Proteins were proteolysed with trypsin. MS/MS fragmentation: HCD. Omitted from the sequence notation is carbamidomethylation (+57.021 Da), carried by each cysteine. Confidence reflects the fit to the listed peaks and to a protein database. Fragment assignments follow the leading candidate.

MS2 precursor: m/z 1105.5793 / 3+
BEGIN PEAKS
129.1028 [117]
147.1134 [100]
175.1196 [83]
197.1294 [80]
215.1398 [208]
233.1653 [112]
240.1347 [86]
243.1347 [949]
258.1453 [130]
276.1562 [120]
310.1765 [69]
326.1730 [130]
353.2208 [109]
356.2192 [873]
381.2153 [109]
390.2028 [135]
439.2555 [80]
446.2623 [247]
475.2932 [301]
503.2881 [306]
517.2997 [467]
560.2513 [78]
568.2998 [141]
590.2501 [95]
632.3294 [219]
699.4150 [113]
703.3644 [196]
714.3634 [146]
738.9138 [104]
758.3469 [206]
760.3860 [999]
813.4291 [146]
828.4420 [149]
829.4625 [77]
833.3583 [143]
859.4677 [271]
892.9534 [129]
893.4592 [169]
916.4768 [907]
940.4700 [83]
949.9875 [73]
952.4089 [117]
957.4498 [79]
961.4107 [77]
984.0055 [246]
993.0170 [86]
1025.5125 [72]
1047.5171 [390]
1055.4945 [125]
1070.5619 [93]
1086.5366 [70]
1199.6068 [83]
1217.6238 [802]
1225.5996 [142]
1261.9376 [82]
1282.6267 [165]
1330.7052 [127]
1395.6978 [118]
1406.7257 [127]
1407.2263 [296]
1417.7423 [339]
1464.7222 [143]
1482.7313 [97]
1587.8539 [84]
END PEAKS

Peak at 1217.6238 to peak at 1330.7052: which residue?
Spacing 113.0814 -> leucine or isoleucine (L/I), residue mass 113.0841.

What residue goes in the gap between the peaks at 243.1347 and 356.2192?
The observed gap, 113.0845, agrees with the residue mass of leucine or isoleucine (L/I), 113.0841.

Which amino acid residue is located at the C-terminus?
The residue is lysine (K).

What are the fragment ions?
147.1134: y1
276.1562: y2
446.2623: y4
517.2997: y5
632.3294: y6
703.3644: y7
760.3860: y8
916.4768: y10
1047.5171: y11
1217.6238: y13
1330.7052: y14
1417.7423: y15
1587.8539: y17
1406.7257: y28^2+
243.1347: b2
356.2192: b3
503.2881: b4
699.4150: b6
892.9534: b16^2+
993.0170: b18^2+
129.1028: y1-18
258.1453: y2-18
1086.5366: y12-18
1199.6068: y13-18
984.0055: b18-18^2+
215.1398: a2
475.2932: a4
197.1294: int(PV)
326.1730: int(PVE)
390.2028: int(ELF)
439.2555: int(PVEL)
568.2998: int(PVELE)
893.4592: b16^2+ isotope
1407.2263: y28^2+ isotope

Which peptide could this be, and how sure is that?
LELFPVELEKDEDGLGISIIGMGVGADAGLEK
Posterior probability: 98%